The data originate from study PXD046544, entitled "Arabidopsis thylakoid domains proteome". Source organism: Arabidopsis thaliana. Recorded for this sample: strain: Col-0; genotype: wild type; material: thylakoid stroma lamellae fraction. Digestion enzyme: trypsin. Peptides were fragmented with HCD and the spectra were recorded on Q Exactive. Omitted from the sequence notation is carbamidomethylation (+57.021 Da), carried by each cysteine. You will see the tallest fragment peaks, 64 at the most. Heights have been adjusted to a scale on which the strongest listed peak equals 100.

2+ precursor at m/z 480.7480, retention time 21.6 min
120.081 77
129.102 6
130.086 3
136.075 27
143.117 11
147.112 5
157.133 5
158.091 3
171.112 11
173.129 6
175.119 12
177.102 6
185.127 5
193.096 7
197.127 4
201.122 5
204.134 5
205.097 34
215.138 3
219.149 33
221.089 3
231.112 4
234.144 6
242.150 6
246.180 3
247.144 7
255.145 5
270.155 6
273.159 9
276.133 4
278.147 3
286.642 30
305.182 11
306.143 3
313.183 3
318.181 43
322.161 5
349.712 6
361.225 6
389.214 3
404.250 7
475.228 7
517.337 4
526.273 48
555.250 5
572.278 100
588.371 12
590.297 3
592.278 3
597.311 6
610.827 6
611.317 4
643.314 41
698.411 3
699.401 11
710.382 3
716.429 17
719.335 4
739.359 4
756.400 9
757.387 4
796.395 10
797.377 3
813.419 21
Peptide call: FGLAPS(fo)ANR (strong)
Monoisotopic mass: 959.4825 Da | Precursor mass error: -1.1 ppm | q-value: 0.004
What each peak is: 120.081: immonium F; 143.117: GL-CO internal; 157.133: LA-CO internal; 158.091: y1-NH3; 171.112: GL internal; 175.119: y1; 177.102: a2; 185.127: LA internal; 205.097: b2; 242.150: GLA internal; 286.642: y5++; 318.181: b3; 322.161: y6++; 361.225: a4; 389.214: b4; 475.228: y4; 555.250: y5-NH3; 572.278: y5; 643.314: y6; 756.400: y7; 796.395: y8-NH3; 813.419: y8